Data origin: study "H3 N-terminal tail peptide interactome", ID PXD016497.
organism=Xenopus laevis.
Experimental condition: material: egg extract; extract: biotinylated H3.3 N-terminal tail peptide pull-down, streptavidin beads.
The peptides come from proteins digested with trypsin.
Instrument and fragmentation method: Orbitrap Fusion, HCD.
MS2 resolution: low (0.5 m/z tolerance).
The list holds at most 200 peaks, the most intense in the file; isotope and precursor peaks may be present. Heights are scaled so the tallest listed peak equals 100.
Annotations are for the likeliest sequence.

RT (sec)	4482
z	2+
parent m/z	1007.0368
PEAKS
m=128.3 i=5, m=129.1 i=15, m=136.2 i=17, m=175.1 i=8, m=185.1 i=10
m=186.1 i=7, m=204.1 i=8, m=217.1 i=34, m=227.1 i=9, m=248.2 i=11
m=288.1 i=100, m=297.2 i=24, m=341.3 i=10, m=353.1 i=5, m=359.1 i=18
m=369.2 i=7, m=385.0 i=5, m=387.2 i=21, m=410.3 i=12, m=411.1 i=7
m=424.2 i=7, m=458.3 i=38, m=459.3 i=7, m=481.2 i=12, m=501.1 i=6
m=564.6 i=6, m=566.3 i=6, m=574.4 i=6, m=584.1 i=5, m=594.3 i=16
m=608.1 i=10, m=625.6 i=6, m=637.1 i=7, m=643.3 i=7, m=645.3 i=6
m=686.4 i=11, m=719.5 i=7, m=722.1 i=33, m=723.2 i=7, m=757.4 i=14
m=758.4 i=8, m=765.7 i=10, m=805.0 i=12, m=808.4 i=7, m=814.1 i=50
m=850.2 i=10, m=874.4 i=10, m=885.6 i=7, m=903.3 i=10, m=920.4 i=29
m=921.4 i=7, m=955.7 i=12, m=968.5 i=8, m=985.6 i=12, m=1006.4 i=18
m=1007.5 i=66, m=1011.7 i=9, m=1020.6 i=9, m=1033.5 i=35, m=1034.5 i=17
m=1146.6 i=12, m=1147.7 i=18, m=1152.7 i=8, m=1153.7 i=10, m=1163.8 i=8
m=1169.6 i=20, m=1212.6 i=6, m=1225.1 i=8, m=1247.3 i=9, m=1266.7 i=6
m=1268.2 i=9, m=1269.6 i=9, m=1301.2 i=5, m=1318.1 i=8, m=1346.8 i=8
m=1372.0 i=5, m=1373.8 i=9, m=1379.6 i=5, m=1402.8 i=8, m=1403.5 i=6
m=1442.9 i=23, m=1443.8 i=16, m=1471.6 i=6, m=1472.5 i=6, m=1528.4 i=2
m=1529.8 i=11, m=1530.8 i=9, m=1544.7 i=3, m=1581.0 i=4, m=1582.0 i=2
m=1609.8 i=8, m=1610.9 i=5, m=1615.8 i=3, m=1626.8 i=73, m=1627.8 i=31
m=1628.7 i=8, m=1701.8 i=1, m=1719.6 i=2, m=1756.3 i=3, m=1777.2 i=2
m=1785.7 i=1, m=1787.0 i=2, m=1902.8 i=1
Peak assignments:
288.1  b3
1626.8  y15
814.1  y15^2+
458.3  y4
1033.5  y9
217.1  b2
722.1  y13^2+
1627.8  y15 isotope
920.4  y8
1442.9  y13
387.2  b4
359.1  a4
1034.5  y9 isotope
136.2  immonium Y
1443.8  y13 isotope
129.1  y1-H2O
757.4  y7
1146.6  y10
805.0  y15-H2O^2+
248.2  y2
1529.8  y14
765.7  y14^2+
1530.8  y14 isotope
758.4  y7 isotope
1609.8  y15-NH3
643.3  y6
921.4  y8 isotope
369.2  b4-H2O
459.3  y4 isotope
1610.9  y15-NH3 isotope
Candidate peptides: {"TDAVPSPAQILYNGQPITK": "99%"}
Modified residues: none; Mass error: +0.6 ppm; Cleavages seen: 12 of 18